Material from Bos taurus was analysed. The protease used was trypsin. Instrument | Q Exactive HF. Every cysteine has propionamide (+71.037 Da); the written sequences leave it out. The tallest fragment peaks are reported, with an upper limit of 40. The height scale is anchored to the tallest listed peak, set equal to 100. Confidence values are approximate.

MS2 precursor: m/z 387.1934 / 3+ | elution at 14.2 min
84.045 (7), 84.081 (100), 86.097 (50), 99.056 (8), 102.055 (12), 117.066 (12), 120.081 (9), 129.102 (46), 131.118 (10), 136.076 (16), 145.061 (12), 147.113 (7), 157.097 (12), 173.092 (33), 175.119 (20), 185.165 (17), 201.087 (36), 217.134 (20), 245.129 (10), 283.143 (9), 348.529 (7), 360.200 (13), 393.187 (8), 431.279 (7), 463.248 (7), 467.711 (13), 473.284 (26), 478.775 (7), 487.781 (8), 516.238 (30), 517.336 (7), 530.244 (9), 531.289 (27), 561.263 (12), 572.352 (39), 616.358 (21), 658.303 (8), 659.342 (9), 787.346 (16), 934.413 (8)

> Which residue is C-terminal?
Arginine, R.

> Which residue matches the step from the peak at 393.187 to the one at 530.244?
The distance between the peaks is 137.057, which fits the residue mass of histidine (H), 137.059.

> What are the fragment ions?
175.119 y1 +R; 393.187 y2 +W(diox); 530.244 y3 +H; 658.303 y4 +Q; 787.346 y5 +E; 934.413 y6 +F; 467.711 y6 2+; 516.238 y7 2+ +P; 84.045 immonium E-H2O; 84.081 immonium K-NH3; 102.055 immonium E; 120.081 immonium F

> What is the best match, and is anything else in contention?
1. KPFEQHW(diox)R: high

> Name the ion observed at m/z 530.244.
The ion y3 accounts for m/z 530.244: the last 3 residues (HWR), charge 1+.

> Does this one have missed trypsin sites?
None.

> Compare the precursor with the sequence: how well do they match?
The calculated m/z comes out at 387.1930, for an error of +1.1 ppm.

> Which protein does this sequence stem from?
Succinate dehydrogenase [ubiquinone] flavoprotein subunit, mitochondrial (SDHA, P31039), residues 617 to 624; it is shared, with other genes numbering 1.